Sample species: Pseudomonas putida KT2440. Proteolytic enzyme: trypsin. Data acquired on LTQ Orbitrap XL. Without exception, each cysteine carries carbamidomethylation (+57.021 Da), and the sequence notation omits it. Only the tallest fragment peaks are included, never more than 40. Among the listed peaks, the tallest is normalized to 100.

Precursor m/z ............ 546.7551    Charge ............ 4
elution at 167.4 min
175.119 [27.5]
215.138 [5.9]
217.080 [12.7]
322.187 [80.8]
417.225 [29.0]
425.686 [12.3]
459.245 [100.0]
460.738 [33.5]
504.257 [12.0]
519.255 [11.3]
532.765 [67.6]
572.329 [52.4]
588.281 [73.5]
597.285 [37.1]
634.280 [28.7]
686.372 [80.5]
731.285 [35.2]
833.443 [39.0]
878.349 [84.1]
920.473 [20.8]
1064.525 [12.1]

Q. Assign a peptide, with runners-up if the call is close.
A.
#1 DEDKADGFIEGSSFNLHFR (very high)

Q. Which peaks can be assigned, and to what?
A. y3 (459.245), b8 (878.349), y2 (322.187), y5 (686.372), y10-H2O++ (588.281), y9++ (532.765), y4 (572.329), y6 (833.443), y10++ (597.285), b7 (731.285), y7++ (460.738), y6++ (417.225), y1 (175.119), y7 (920.473), a2 (217.080), y9 (1064.525), y8++ (504.257)

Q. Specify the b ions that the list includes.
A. b7 and b8.